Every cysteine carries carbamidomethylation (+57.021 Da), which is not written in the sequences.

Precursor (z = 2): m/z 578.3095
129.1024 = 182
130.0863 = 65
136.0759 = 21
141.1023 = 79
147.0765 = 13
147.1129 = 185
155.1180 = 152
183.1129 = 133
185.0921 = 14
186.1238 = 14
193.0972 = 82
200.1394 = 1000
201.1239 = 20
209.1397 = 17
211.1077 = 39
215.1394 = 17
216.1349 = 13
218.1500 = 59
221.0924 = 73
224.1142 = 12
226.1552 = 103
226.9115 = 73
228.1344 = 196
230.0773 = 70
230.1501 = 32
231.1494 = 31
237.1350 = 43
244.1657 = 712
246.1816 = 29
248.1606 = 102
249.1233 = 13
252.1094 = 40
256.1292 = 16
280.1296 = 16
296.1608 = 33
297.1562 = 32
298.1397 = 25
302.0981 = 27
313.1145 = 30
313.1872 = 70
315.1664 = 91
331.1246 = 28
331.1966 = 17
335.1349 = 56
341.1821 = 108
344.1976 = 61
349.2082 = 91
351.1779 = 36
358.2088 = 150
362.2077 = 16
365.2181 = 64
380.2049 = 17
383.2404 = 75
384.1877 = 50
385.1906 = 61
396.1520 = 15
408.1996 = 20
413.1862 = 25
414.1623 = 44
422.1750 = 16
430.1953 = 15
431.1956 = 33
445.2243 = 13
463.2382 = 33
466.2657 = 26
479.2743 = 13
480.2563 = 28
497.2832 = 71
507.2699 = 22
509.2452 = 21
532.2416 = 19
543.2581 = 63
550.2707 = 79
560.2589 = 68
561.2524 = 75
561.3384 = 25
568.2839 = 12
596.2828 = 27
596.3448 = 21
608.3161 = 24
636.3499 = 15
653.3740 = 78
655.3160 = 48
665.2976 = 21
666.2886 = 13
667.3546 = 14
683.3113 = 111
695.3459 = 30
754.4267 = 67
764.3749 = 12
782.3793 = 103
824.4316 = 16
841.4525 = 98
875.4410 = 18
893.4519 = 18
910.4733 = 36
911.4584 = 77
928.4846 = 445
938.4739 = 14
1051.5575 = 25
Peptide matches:
1. NISSTGVNHVK | confident
Molecular formula: C48H82N16O17
Calculated mass: 1154.6044 Da
Precursor error: +0.1 ppm
Bonds covered: 8 of 10
Observed mass: 1154.604 Da
Specificity: one end was not made by the enzyme
Peak assignments:
ion	m/z
y1-H2O	129.1024
y1-NH3	130.0863
y1	147.1129
internal-IS-H2O	183.1129
a2	200.1394
internal-IS	201.1239
internal-HV-CO	209.1397
b2-NH3	211.1077
internal-NH-CO	224.1142
b2	228.1344
internal-HV	237.1350
y2	246.1816
internal-NH	252.1094
b3-H2O	297.1562
b3-NH3	298.1397
b3	315.1664
internal-VNH	351.1779
y3	383.2404
b4-H2O	384.1877
internal-GVNH	408.1996
y4-H2O	479.2743
y4-NH3	480.2563
y4	497.2832
y6-NH3	636.3499
y6	653.3740
y7	754.4267
y8-NH3	824.4316
y8	841.4525
y9-H2O	910.4733
y9-NH3	911.4584
y9	928.4846

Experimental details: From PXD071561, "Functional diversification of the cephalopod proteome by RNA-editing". Source species: Doryteuthis pealeii. Digestion enzyme: trypsin. Measured on Orbitrap Exploris 480 (HCD).